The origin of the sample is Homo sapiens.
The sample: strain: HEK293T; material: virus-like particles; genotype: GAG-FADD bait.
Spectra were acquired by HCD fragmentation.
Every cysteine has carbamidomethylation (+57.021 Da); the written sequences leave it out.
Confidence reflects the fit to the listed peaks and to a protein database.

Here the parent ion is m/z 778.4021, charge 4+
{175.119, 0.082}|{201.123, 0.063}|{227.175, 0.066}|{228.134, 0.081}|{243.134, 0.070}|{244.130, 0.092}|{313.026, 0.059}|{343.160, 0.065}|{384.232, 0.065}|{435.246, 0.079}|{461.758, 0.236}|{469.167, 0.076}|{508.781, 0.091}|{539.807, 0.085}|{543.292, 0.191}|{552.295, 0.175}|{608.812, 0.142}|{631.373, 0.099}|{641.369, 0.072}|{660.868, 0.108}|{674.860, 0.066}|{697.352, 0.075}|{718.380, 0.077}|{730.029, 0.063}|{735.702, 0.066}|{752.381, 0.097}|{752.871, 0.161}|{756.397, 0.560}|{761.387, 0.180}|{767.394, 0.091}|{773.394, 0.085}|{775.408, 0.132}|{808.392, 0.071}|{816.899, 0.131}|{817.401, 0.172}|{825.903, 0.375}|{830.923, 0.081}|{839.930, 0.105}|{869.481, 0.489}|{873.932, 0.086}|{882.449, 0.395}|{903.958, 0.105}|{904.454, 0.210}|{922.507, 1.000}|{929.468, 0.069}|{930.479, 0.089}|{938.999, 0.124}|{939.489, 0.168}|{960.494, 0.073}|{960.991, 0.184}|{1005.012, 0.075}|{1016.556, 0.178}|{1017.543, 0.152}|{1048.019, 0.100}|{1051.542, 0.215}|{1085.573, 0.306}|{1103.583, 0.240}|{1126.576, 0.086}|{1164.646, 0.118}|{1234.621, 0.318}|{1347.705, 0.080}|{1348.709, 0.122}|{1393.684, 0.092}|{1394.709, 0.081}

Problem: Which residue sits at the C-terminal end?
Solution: That is arginine (R).

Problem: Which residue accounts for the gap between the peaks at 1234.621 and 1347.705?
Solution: Delta = 113.084; match: leucine or isoleucine (L/I) (residue mass 113.084).

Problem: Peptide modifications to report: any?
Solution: No, none to report.

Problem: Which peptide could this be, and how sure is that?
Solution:
#1 RVQSGLDLFSMLLEQNDLEPGHTELLR | 99%

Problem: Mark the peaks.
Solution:
922.507 → y8
756.397 → b7
869.481 → b8
882.449 → y15²⁺
825.903 → y14²⁺
1234.621 → b11
1085.573 → b10-H2O
1103.583 → b10
461.758 → y8²⁺
1051.542 → y9
543.292 → b10-H2O²⁺
761.387 → y13²⁺
1016.556 → b9
552.295 → b10²⁺
817.401 → y14-NH3²⁺
752.871 → y13-NH3²⁺
608.812 → b11-H2O²⁺
816.899 → y14-H2O²⁺
938.999 → y16²⁺
1348.709 → b12 iso1
1164.646 → y10
1048.019 → y18²⁺
631.373 → y5
752.381 → y13-H2O²⁺
1393.684 → y12
508.781 → b9²⁺
930.479 → y16-NH3²⁺
873.932 → y15-NH3²⁺
175.119 → y1
228.134 → int. VQ
1347.705 → b12
435.246 → b8²⁺
697.352 → y12²⁺
641.369 → b6
243.134 → int. LE
227.175 → int. LL
384.232 → b3
343.160 → int. NDL

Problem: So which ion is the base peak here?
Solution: You are looking at y8 at m/z 922.507, which corresponds to the last 8 residues (PGHTELLR), charge 1+.

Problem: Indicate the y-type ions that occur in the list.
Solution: y1, y5, y8, y9, y10, y12, y13, y14, y15, y16 and y18.